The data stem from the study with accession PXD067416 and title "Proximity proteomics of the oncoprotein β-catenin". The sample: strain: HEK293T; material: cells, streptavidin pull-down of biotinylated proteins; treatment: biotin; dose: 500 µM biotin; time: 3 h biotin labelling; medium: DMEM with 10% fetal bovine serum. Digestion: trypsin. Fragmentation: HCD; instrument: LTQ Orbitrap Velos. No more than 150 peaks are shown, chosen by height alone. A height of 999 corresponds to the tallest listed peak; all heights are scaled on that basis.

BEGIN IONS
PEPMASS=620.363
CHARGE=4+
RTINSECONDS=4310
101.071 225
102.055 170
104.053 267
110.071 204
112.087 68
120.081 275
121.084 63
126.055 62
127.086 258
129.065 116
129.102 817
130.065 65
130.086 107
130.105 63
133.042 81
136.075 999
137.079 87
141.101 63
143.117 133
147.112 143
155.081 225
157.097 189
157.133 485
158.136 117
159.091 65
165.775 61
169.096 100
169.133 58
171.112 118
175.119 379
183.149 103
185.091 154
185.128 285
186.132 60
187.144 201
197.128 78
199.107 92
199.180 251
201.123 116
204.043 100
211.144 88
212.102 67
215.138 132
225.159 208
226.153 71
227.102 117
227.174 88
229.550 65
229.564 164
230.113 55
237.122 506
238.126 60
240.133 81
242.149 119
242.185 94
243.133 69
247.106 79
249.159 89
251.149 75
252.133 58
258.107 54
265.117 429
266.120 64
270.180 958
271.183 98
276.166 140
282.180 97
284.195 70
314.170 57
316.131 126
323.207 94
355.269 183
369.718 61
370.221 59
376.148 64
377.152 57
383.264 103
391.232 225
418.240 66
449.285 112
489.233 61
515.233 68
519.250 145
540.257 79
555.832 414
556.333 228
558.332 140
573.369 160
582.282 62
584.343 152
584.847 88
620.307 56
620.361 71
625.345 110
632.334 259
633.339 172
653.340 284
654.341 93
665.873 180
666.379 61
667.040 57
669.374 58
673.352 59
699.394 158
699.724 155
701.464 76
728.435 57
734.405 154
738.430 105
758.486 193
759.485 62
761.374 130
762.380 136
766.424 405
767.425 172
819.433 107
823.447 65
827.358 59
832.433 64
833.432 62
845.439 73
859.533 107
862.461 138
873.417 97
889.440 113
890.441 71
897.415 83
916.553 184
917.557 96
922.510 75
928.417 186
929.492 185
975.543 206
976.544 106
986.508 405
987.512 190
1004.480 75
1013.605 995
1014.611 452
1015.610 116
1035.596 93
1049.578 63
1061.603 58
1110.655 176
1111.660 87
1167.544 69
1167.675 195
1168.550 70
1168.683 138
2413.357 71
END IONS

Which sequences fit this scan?
  VGIIPPKGC(cam)LLYGPPGTGKTLLAR (firm)

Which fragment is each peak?
y1	175.119
y5	573.369
y6	701.464
y7	758.486
y8	859.533
y9	916.553
y10	1013.605
y11	1110.655
y11^2	555.832
y12	1167.675
y12^2	584.343
y13^2	665.873
y19^3	667.040
y20^3	699.394
b2	157.097
b3	270.180
b4	383.264
b9	922.510
b10	1035.596
a2	129.102
a3	242.185
a4	355.269
prec^4	620.361
internal GPP	252.133
internal GII	284.195
internal PPK	323.207
internal PPKGC(cam)	540.257
internal PPKGC(cam)L	653.340
internal PKGC(cam)LL	669.374
Imm-R-17	112.087
Imm-C(cam)	133.042
Imm-Y	136.075
a2 isotope	130.105
Imm-Y isotope	137.079
b3 isotope	271.183
y11^2 isotope	556.333
y12^2 isotope	584.847
internal PPKGC(cam)L isotope	654.341
y13^2 isotope	666.379
y20^3 isotope	699.724
y7 isotope	759.485
y9 isotope	917.557
y10 isotope	1014.611
y10 2nd isotope	1015.610
y11 isotope	1111.660
y12 isotope	1168.683

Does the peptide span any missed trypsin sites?
2, after K7 and K19.

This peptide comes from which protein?
26S proteasome regulatory subunit 10B (PSMC6, P62333), residues 162 to 185.